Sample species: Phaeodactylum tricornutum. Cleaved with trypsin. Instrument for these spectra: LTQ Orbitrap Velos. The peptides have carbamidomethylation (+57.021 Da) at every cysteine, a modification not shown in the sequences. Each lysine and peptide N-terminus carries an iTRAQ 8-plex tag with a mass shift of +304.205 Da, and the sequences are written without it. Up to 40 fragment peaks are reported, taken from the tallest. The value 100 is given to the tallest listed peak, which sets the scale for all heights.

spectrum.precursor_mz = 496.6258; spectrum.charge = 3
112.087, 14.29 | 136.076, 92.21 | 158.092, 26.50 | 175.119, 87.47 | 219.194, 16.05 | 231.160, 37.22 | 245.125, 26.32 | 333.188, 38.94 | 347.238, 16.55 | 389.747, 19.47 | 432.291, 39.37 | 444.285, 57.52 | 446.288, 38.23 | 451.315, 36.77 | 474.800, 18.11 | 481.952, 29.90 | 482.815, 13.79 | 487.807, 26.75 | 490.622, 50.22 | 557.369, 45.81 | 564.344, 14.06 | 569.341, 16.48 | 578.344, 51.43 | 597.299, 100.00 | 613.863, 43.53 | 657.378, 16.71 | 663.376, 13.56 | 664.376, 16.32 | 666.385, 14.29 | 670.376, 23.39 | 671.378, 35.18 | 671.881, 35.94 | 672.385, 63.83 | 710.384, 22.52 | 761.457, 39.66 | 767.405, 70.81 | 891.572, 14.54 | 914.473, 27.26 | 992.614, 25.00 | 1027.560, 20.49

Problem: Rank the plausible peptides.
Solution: RLFGLTYASR (99%)

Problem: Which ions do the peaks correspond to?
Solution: 112.087 immonium R-17; 136.076 immonium Y; 158.092 y1-17; 175.119 y1; 231.160 b1(2+); 245.125 y2-17; 333.188 y3; 389.747 b4(2+); 446.288 b5(2+); 487.807 b6-18(2+); 490.622 parent-18(3+); 557.369 b2-17; 569.341 b7-18(2+); 578.344 b7(2+); 597.299 y5; 613.863 b8(2+); 657.378 b9(2+); 710.384 y6; 761.457 b4-17; 767.405 y7; 891.572 b5; 914.473 y8; 992.614 b6; 1027.560 y9